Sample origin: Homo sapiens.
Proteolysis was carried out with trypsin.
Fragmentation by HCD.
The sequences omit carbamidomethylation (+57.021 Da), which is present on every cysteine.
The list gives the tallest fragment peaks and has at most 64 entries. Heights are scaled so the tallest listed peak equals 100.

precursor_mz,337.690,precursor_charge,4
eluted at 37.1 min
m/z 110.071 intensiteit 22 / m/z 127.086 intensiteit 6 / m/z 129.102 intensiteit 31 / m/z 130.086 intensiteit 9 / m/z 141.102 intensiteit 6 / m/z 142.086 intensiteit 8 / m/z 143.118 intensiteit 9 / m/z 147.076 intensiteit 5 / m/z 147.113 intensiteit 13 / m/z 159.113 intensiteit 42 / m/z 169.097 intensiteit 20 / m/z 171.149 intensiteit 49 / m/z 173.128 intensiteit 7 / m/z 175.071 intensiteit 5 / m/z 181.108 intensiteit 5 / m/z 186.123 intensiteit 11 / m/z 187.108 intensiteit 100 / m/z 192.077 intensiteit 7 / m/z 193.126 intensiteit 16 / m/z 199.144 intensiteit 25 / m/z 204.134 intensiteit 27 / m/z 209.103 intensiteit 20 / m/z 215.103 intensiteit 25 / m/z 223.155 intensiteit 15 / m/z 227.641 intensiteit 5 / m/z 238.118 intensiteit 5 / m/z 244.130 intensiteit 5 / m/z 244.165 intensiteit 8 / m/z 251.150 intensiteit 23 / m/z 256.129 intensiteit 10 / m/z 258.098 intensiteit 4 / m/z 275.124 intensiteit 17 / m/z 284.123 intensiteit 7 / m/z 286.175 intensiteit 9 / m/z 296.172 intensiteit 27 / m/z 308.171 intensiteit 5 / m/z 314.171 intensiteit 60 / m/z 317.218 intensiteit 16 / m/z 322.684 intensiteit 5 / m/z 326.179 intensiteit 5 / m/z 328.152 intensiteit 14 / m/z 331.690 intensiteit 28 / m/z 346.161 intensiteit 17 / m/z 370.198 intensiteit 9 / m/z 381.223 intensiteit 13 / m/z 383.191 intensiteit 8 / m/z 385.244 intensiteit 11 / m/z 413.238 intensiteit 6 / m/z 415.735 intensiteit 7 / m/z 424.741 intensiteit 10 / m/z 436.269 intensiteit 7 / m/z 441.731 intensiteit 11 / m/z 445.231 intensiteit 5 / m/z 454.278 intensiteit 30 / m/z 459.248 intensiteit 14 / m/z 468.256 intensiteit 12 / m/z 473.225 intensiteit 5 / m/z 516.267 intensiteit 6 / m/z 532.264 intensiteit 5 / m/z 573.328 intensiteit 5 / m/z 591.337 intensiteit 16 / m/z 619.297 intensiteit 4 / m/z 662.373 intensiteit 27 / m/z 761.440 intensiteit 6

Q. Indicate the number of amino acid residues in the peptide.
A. Length: 13 residues.

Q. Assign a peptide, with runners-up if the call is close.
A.
1) VVN(+0.98)VSSVAHHIGK: almost certain, 99%

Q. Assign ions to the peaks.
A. immonium H (110.071), y1-H2O+ (129.102), y1-NH3+ (130.086), internal SS-CO (147.076), y1+ (147.113), y3++ (159.113), a2+ (171.149), internal SS (175.071), internal AH-CO (181.108), y2-H2O+ (186.123), y2-NH3+ (187.108), b2+ (199.144), y2+ (204.134), internal AH (209.103), internal VN(+0.98) (215.103), internal HI-CO (223.155), y4++ (227.641), internal HI (251.150), internal HH (275.124), a3+ (286.175), y5++ (296.172), internal VAH (308.171), b3+ (314.171), y3+ (317.218), y6++ (331.690), internal AHH (346.161), y7++ (381.223), a4+ (385.244), b4+ (413.238), y8-H2O++ (415.735), y8++ (424.741), y4-H2O+ (436.269), internal VAHH (445.231), y4+ (454.278), y9-H2O++ (459.248), y9++ (468.256), b10++ (516.267), y5+ (591.337), y6+ (662.373), y7+ (761.440)